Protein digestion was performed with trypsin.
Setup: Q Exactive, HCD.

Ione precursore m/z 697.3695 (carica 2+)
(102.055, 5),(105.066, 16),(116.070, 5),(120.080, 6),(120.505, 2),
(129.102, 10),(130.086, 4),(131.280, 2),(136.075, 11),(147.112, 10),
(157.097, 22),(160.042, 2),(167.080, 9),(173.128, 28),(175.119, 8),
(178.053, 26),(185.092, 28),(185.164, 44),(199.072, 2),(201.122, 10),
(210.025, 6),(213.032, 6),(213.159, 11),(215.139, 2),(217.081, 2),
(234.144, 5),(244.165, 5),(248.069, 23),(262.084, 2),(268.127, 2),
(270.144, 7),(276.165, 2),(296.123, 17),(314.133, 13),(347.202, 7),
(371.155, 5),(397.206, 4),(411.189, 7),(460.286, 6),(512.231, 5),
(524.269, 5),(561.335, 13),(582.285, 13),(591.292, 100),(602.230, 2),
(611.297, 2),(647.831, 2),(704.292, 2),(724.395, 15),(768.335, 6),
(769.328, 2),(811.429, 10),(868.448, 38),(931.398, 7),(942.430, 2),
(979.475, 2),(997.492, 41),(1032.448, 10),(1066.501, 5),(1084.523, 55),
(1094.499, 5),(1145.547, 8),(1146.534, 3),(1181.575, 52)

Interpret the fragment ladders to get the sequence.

The precursor at m/z 697.3695, charge 2+, has a neutral mass of 1392.724 Da.

With water plus a proton (19.018) as the starting point, the y ladder from the C-terminus reads:
y1 175.119: +156.101 = R
y2 276.165: +101.046 = T
y3 347.202: +71.037 = A
y4 460.286: +113.084 = L/I
y5 561.335: +101.049 = T
y6 724.395: +163.060 = Y
y7 811.429: +87.034 = S
y8 868.448: +57.019 = G
y9 997.492: +129.044 = E
y10 1084.523: +87.031 = S
y11 1181.575: +97.052 = P
Last y ion to MH+: 212.16 = possibly L/I + V (order not shown)

These singly charged ions give only part of the sequence: <gap 212.16>PSEGSYTLATR. Any L could be I.

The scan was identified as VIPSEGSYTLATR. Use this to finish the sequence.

- VI: calculated 212.152, observed 212.16
Its calculated mass is 1392.725 Da, and the precursor gives 1392.724.

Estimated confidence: 0.99
Peak identities: 175.119 y1, 276.165 y2, 347.202 y3, 460.286 y4, 561.335 y5, 724.395 y6, 811.429 y7, 868.448 y8, 997.492 y9, 1084.523 y10, 1181.575 y11, 591.292 y11 2+, 647.831 y12 2+, 213.159 b2, 979.475 y9-H2O, 582.285 y11-H2O 2+, 185.164 a2, 157.097 internal-PS-CO, 167.080 internal-PS-H2O, 185.092 internal-PS, 199.072 internal-SE-H2O, 215.139 internal-TL, 217.081 internal-SE, 296.123 internal-PSE-H2O, 314.133 internal-PSE, 371.155 internal-PSEG, 102.055 imm(E), 136.075 imm(Y)